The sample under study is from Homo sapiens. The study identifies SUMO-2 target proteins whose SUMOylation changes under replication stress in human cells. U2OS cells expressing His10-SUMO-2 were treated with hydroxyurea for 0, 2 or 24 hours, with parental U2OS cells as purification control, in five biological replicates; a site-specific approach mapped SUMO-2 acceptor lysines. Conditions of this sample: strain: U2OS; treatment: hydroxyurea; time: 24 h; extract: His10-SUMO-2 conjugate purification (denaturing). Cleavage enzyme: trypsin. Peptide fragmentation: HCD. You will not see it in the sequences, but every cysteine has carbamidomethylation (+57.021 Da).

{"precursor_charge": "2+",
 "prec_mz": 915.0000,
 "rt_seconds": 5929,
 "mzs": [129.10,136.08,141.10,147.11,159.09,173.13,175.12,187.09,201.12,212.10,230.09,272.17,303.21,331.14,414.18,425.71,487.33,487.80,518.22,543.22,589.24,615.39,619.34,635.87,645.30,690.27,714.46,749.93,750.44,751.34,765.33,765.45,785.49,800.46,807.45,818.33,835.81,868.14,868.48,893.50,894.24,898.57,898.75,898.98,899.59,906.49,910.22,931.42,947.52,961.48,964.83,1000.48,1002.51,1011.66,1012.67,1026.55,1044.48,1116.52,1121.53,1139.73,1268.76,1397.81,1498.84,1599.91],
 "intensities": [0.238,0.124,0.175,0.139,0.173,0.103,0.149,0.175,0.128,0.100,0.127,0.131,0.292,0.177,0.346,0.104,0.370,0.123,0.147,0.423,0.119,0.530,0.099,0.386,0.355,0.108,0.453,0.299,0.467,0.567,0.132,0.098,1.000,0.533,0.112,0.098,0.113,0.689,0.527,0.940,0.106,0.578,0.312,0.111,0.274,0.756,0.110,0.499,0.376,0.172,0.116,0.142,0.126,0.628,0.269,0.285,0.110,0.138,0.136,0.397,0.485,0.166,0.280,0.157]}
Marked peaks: 147.11 -> y1+, 303.21 -> y2+, 487.33 -> y4+, 615.39 -> y5+, 714.46 -> y6+, 785.49 -> y7+, 898.57 -> y8+, 1011.66 -> y9+, 1139.73 -> y10+, 1268.76 -> y11+, 1397.81 -> y12+, 1498.84 -> y13+, 749.93 -> y13++, 1599.91 -> y14+, 800.46 -> y14++, 230.09 -> b1+, 331.14 -> b2+, 690.27 -> b5+, 818.33 -> b6+, 931.42 -> b7+, 129.10 -> y1-H2O+, 414.18 -> b3-H2O+, 543.22 -> b4-H2O+, 906.49 -> parent-NH3++, 159.09 -> imm. W, 750.44 -> y13++ isotope
Shortlist: {"[Carbamyl]-WTTEEQLLAVQAIRK": "99%"}
Modifications: carbamylation on the N-terminus
Chemical formula: C81H133N23O25
Calculated mass: 1827.9843 Da
Error: +0.6 ppm
Intensity explained: 54%
Bonds covered: 13 of 14
Neutral mass: 1827.985 Da